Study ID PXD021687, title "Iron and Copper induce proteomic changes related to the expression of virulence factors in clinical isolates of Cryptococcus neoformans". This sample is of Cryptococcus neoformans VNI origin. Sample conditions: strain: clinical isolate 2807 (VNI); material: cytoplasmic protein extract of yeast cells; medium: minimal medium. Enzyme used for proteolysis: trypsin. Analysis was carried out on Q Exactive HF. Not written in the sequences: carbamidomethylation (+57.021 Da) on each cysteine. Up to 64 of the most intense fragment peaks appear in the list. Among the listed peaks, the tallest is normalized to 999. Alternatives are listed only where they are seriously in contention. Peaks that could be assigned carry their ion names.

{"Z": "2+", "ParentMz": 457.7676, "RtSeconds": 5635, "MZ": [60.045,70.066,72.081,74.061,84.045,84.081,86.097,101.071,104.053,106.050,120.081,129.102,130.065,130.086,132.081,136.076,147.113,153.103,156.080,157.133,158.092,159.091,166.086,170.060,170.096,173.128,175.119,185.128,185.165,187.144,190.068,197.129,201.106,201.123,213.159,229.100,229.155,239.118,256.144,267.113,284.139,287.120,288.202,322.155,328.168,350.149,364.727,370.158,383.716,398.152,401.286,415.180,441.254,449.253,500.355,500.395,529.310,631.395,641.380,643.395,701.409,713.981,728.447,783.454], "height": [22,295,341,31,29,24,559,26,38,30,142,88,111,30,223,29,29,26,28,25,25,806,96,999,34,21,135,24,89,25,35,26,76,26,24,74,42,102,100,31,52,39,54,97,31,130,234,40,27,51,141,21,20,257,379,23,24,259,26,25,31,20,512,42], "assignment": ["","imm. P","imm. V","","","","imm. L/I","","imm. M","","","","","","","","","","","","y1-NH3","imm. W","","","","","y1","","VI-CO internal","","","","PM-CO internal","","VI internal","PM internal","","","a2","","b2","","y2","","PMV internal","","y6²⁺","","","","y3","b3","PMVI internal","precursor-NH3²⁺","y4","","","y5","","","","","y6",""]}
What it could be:
1) WPMVILR [firm, 99%]
Calculated monoisotopic mass: 913.5208 Da
Mass error: -0.1 ppm
Matched intensity: 61%
Cleavages seen: 6 of 6
Protein: Phosphoketolase (CNAG_06923, J9VR37)
Position in protein: 294-300
Organism: Cryptococcus neoformans
Measured neutral mass: 913.521 Da
Order taken from the database: none